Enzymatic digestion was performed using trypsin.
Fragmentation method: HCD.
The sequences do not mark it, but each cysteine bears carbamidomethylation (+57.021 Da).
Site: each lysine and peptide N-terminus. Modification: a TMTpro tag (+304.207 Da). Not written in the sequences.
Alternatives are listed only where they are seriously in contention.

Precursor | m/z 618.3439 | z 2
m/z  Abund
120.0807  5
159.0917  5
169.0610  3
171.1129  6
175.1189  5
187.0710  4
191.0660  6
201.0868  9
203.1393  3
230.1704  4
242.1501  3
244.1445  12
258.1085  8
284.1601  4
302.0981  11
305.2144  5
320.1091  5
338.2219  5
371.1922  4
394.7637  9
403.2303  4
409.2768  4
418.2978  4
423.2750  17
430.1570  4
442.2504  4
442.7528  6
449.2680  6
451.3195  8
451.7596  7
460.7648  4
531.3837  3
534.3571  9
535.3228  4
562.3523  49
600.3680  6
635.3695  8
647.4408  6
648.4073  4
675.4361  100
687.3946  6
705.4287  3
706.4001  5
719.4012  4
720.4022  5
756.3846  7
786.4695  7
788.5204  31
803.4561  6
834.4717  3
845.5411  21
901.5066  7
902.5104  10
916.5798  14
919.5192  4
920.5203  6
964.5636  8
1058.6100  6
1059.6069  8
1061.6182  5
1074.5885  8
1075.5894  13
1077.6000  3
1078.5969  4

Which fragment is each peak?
[(191.0660, "y2"), (320.1091, "y3"), (449.2680, "b2"), (562.3523, "b3"), (675.4361, "b4"), (788.5204, "b5"), (845.5411, "b6"), (916.5798, "b7"), (302.0981, "y3-H2O"), (430.1570, "y5-H2O"), (534.3571, "a3"), (647.4408, "a4"), (169.0610, "EG-H2O internal"), (171.1129, "GI internal"), (187.0710, "EG internal"), (201.0868, "AE internal"), (242.1501, "IGA internal"), (258.1085, "GAE internal"), (371.1922, "IGAE internal"), (305.2144, "whole tag")]

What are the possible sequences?
SGIIIGAEGD
Posterior probability: 99%

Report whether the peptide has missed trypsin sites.
No.

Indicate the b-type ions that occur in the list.
b2, b3, b4, b5, b6 and b7.

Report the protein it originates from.
Sodium/calcium exchanger 2 (Slc8a2, Q8K596), residues 266 to 275; number of other genes with the same peptide: 1.